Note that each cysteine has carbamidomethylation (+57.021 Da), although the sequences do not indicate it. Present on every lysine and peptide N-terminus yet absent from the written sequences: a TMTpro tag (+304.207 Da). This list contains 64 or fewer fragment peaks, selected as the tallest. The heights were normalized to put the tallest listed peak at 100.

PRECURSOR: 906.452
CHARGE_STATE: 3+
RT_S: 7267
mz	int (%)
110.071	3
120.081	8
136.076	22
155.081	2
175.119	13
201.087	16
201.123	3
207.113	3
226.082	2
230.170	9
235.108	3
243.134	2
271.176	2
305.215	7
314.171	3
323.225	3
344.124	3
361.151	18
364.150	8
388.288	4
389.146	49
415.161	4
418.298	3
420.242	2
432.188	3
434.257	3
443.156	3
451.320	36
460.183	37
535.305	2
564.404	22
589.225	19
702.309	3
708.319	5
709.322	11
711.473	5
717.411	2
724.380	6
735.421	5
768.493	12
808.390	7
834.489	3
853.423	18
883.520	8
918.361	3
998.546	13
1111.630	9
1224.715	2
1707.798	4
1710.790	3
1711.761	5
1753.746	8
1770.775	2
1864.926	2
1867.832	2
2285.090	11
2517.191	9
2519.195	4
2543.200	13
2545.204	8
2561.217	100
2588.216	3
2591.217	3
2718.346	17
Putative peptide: ETVTVLPGASFFSSDESFAMIR with a sodium ion in place of a proton (+21.982 Da); the site is not settled (40%)
Fragment assignments: {"y7+": 853.423, "y1+": 175.119, "F immonium": 120.081, "y16-NH3+": 1753.746, "intact tag": 305.215, "y6+": 724.380, "b4+": 735.421, "b1+": 434.257, "b5+": 834.489, "y2-NH3+": 271.176, "b15+": 1864.926, "y16+": 1770.775, "b2+": 535.305, "b4-H2O+": 717.411}

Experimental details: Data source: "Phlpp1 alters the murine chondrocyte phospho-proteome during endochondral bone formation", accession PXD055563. Sample: Mus musculus. Recorded for this sample: material: chondrocytes; extract: total protein (unenriched); fraction: 07. The proteins had been digested by trypsin. Recorded on Orbitrap Fusion Lumos.